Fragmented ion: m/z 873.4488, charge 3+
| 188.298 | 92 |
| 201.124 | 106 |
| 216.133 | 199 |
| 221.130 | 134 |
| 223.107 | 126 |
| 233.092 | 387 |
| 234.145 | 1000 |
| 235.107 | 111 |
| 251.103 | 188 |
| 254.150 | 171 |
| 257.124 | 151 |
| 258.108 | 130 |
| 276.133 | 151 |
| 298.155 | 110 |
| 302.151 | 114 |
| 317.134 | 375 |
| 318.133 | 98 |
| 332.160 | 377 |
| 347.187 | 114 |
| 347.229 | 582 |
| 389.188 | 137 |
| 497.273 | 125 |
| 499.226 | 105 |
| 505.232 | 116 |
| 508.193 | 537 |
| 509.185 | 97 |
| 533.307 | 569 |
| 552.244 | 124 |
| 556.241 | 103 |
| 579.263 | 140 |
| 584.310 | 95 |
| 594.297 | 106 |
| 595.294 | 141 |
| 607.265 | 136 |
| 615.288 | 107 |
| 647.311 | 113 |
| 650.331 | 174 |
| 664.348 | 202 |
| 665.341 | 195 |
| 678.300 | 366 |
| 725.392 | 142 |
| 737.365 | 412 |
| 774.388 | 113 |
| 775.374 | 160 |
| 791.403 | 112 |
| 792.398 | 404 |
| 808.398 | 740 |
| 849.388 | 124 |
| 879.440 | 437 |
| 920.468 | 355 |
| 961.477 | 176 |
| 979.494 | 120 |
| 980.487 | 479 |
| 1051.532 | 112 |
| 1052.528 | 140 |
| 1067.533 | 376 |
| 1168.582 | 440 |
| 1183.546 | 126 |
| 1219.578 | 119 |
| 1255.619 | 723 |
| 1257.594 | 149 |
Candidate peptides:
1. YSVW(+15.99)IGGSILASLSTFQQMWISK (confidence 0.75)
Precursor neutral mass: 2617.325 Da
Peak identities: y2 +SK = 234.15, y3 +I = 347.23, y4 +W = 533.31, y5 +M = 664.35, y6 +Q = 792.40, y7 +Q = 920.47, y8 +F = 1067.53, y9 +T = 1168.58, y10 +S = 1255.62, b2 +YS = 251.10, b4 +VW(+15.99) = 552.24, b9 = 979.49, y2-H2O = 216.13, y6-H2O = 774.39, y6-NH3 = 775.37, b2-H2O = 233.09, b3-H2O = 332.16, b5-H2O = 647.31, b9-H2O = 961.48, a2 = 223.11, int(SI) = 201.12, int(QQ) = 257.12, int(FQ) = 276.13, int(VW(+15.99)) = 302.15

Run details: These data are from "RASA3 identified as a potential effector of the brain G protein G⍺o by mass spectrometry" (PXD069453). Species sampled: Mus musculus. Experimental condition: material: whole brain lysate immunoprecipitate; treatment: anti-Gαo IP, GTPγS; dose: 100 µM nucleotide; extract: gel plug in-gel tryptic digest. Protein digestion was performed with trypsin. Instrument: Q Exactive Plus; fragmentation: HCD.